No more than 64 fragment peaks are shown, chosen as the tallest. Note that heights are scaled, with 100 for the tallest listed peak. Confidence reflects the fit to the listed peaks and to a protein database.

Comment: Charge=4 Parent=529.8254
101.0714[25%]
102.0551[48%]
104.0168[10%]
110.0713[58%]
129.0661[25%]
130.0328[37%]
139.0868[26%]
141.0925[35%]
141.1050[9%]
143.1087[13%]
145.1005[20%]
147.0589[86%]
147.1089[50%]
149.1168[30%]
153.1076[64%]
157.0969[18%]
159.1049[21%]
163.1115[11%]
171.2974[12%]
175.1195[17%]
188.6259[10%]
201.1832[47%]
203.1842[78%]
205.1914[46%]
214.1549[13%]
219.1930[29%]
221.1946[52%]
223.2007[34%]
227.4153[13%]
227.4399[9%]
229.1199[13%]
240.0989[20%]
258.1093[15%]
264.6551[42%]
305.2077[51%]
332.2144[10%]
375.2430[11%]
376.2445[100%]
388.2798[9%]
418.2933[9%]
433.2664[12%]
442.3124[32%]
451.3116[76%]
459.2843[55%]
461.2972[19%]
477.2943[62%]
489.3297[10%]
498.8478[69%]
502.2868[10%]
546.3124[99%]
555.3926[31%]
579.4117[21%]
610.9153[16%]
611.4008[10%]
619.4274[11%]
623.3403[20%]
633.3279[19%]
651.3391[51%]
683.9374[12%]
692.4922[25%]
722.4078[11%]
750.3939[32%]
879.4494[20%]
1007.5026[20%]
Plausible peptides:
* (itraq8)-ATC(pam)VEQILK(itraq8)K(itraq8) (confidence 90%)
PTMs: an iTRAQ 8-plex tag on the N-terminus, propionamide on C3, an iTRAQ 8-plex tag on K9 and an iTRAQ 8-plex tag on K10
Calculated mass: 2115.2854 Da
Explained intensity: 39%
Backbone bonds with an ion: 9 of 9
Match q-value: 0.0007
Neutral mass: 2115.272 Da
Peak identities:
101.0714,immonium Q
102.0551,immonium E
305.2077,intact tag
376.2445,b1
442.3124,y2 2+
451.3116,y1
459.2843,b2-H2O
477.2943,b2
489.3297,y7 3+
498.8478,y3 2+
555.3926,y4 2+
610.9153,y5-NH3 2+
619.4274,y5 2+
623.3403,a3
633.3279,b3-H2O
651.3391,b3
683.9374,y6 2+
722.4078,a4
750.3939,b4
879.4494,b5
1007.5026,b6

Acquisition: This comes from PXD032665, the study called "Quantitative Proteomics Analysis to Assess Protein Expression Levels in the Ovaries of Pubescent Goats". Sample organism: Capra hircus. Sample details: strain: Anhui white goat; material: ovary; itraq mix: prepubertal and pubertal ovaries. Cleaved with trypsin. The mass spectrometer was Q Exactive HF.